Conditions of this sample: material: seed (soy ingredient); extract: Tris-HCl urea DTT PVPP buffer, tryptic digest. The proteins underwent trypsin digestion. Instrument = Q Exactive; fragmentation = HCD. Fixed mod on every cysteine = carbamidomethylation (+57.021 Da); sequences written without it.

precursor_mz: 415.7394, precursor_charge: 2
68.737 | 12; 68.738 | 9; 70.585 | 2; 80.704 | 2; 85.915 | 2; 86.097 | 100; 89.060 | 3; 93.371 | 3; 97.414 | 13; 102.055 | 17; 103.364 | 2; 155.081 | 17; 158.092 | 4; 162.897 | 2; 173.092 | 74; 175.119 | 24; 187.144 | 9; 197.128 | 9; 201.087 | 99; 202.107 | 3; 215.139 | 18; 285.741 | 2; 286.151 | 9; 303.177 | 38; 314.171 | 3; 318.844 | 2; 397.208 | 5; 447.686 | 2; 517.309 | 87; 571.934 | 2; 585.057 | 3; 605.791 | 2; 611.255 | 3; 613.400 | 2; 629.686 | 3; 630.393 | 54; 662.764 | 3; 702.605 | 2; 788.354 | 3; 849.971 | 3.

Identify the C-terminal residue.
Arginine, written R.

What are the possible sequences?
AEITLGAR
Conf.: 95%

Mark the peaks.
86.10: L/I immonium
102.06: E immonium
158.09: y1-NH3
173.09: a2
175.12: y1
187.14: internal IT-CO
197.13: internal IT-H2O
201.09: b2
215.14: internal IT
286.15: y3-NH3
303.18: y3
314.17: b3
397.21: b4-H2O
517.31: y5
630.39: y6

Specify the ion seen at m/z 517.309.
The signal at m/z 517.309 is annotated y5: the last 5 residues (TLGAR), charge 1+.

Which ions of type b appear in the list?
b2 and b3.

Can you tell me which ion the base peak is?
m/z 86.097 is identified as L/I immonium, representing the immonium ion of leucine or isoleucine.

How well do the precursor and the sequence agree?
Calculation gives m/z 415.7402, hence an error of -1.8 ppm.